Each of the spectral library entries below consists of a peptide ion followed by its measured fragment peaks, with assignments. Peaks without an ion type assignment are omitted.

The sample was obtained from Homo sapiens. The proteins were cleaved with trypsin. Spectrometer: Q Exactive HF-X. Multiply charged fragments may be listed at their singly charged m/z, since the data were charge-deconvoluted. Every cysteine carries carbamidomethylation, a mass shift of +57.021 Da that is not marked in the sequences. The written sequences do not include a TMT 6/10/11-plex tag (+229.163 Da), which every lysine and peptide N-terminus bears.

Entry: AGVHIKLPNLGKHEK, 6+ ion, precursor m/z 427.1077
110.071[1000] [imm. H]
212.103[107] [internal PN]
230.170[772] [tag ion]
301.208[44] [b1+]
358.229[367] [b2+]
376.276[190] [y1+]
415.286[51] [internal GK]
429.302[260] [a3+]
443.355[50] [internal IK-CO]
457.297[621] [b3+]
463.629[51] [b9+++]
471.349[249] [internal IK]
500.322[49] [y4++]
505.319[213] [y2+]
520.333[39] [b11+++]
528.372[29] [internal LGK]
532.854[23] [b6++]
566.360[28] [a4+]
584.434[59] [internal IKL]
589.394[41] [b7++]
594.356[378] [b4+]
617.729[20] [y10+++]
642.378[231] [y3+]
739.467[30] [internal PNLGK]
1056.657[321] [y5+]
1064.698[373] [b6+]
1169.741[157] [y6+]
1177.783[155] [b7+]
1380.838[397] [y8+]
Probability: 0.99

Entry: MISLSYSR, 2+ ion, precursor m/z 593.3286
112.087[43] [imm. R-NH3]
136.076[205] [imm. Y]
158.092[92] [y1-NH3+]
175.119[331] [y1+]
230.170[1000] [tag ion]
245.124[62] [y2-NH3+]
333.216[50] [a1+]
361.211[90] [b1+]
474.295[54] [b2+]
561.327[99] [b3+]
674.412[52] [b4+]
712.361[67] [y6+]
743.432[51] [b5-H2O+]
761.445[98] [b5+]
825.448[63] [y7+]
1185.654[396] [parent+]
Probability: 0.99

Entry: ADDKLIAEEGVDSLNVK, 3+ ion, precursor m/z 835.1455
230.170[493] [tag ion]
273.212[32] [a1+]
301.207[42] [b1+]
376.276[360] [y1+]
416.235[144] [b2+]
475.344[156] [y2+]
531.261[211] [b3+]
589.387[248] [y3+]
702.473[71] [y4+]
789.504[221] [y5+]
888.521[109] [b4+]
904.532[184] [y6+]
973.609[171] [a5+]
1001.604[319] [b5+]
1003.597[29] [y7+]
1060.621[127] [y8+]
1086.693[155] [a6+]
1114.688[448] [b6+]
1157.734[32] [a7+]
1185.726[242] [b7+]
1189.662[52] [y9+]
1286.775[92] [a8+]
1314.768[323] [b8+]
1318.705[45] [y10+]
1389.741[81] [y11+]
1415.816[82] [a9+]
1443.810[301] [b9+]
1500.833[381] [b10+]
1502.831[26] [y12+]
1571.907[69] [a11+]
1599.903[115] [b11+]
1696.912[36] [b12-H2O+]
1714.929[355] [b12+]
1783.951[85] [b13-H2O+]
1801.959[159] [b13+]
1897.034[43] [b14-H2O+]
1973.174[78] [y14+]
2029.085[105] [b15+]
2088.202[47] [y15+]
2128.158[30] [b16+]
2503.427[1000] [parent+]
Probability: 0.99

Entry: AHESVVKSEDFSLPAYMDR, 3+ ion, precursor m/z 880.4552
110.071[112] [imm. H]
136.076[102] [imm. Y]
175.119[830] [y1+]
230.170[1000] [tag ion]
273.212[171] [a1+]
301.207[349] [b1+]
410.271[88] [a2+]
438.266[165] [b2+]
567.309[162] [b3+]
654.339[104] [b4+]
752.338[364] [y6+]
753.408[142] [b5+]
852.478[92] [b6+]
952.453[90] [y8+]
1099.522[564] [y9+]
1209.735[183] [b7+]
1214.551[86] [y10+]
1425.810[101] [b9+]
1430.623[151] [y12+]
1540.836[692] [b10+]
1687.901[94] [b11+]
1756.925[197] [b12-H2O+]
1774.936[302] [b12+]
1787.868[234] [y13+]
2073.048[239] [y16+]
2202.089[193] [y17+]
2339.148[218] [y18+]
Probability: 0.99